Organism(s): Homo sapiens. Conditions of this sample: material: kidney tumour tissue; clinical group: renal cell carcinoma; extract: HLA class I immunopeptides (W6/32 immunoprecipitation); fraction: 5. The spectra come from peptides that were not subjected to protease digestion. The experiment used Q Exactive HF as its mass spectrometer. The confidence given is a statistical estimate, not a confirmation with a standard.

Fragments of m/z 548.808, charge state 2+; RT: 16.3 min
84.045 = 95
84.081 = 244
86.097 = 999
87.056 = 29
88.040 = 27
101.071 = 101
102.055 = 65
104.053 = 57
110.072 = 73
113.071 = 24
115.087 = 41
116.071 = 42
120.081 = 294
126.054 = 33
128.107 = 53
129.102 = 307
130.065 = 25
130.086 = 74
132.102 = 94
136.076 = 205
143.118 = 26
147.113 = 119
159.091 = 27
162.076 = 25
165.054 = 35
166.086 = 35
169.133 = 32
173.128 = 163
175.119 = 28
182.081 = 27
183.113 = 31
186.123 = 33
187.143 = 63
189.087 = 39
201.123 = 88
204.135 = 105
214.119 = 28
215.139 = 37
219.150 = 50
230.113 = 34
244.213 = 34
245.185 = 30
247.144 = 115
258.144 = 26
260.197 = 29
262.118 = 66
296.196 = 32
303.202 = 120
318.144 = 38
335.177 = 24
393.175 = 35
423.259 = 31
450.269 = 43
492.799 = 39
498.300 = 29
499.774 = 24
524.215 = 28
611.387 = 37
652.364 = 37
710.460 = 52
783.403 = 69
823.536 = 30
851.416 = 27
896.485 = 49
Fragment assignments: imm Q-NH3 (84.045) | imm K-NH3 (84.081) | imm L/I (86.097) | imm Q (101.071) | imm M (104.053) | y1-H2O (129.102) | y1-NH3 (130.086) | imm Y (136.076) | y1 (147.113) | a2 (173.128) | b2-H2O (183.113) | internal TL-CO (187.143) | b2 (201.123) | internal TL (215.139) | internal TQ (230.113) | y2 (260.197) | b3-H2O (296.196) | internal TQY (393.175) | y3 (423.259) | internal MTQY (524.215) | y5 (652.364) | y6 (783.403) | y7 (896.485)
Peptide matches:
  VTLMTQYIK (99%)
Modifications: none
Backbone bonds with an ion: 6 of 8
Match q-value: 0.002
Protein: Dystonin (DST, Q03001)
Protein's organism: Homo sapiens
Observed mass: 1095.601 Da